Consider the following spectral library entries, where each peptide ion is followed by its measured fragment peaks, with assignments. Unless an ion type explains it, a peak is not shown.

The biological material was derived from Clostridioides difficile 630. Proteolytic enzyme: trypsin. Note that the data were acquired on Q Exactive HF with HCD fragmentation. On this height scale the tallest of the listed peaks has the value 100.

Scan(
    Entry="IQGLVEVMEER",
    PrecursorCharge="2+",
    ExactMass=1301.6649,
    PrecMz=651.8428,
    mass=[102.056,143.118,171.113,175.119,185.165,186.088,201.124,213.159,225.124,229.118,242.150,282.145,299.172,304.162,433.205,564.244,586.293,663.315,774.349,792.357,891.423,1004.518,1061.530,1172.560],
    height=[4,7,4,13,15,6,4,4,12,10,25,4,32,11,2,10,9,18,4,34,47,9,100,8],
    label=["Imm-E","internal GL-CO","internal GL","y(1)","internal LV-CO","internal QG","internal VE-CO","internal LV","b(2)-NH3","internal VE","b(2)","b(3)-NH3","b(3)","y(2)","y(3)","y(4)","y(10)-H2O++","y(5)","y(6)-H2O","y(6)","y(7)","y(8)","y(9)","y(10)-NH3"]
)
P(correct): 0.99